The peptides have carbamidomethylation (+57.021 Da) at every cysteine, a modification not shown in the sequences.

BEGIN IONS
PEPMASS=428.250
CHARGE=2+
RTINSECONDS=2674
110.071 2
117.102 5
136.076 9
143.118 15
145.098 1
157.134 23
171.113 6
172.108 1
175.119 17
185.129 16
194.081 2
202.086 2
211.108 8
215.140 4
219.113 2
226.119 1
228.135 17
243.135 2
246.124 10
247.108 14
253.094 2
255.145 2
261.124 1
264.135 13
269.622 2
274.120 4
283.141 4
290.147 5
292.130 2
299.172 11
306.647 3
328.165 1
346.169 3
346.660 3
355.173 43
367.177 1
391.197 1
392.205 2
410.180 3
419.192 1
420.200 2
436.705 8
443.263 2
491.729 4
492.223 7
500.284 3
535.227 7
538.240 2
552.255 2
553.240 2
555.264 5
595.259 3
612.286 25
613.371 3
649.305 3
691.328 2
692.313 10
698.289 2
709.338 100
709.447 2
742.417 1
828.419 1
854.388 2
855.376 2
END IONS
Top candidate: LELGPQAK
Match confidence: 0.90
Modified residues: none; Elemental formula: C38H66N10O12; Calculated mass: 854.4862 Da; Matched intensity: 3%; From protein: Probable enoyl-CoA hydratase EchA14 (echA14, P9WNN5); Position in protein: 232-239
Fragment matches: a2 at 215.140, b2 at 243.135, y4 at 443.263, y5 at 500.284, y6 at 613.371, y7 at 742.417

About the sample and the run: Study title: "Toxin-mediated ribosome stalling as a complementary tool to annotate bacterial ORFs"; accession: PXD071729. The sample originates from Mycobacterium tuberculosis H37Rv. Digestion protease: trypsin. Measured on Orbitrap Eclipse.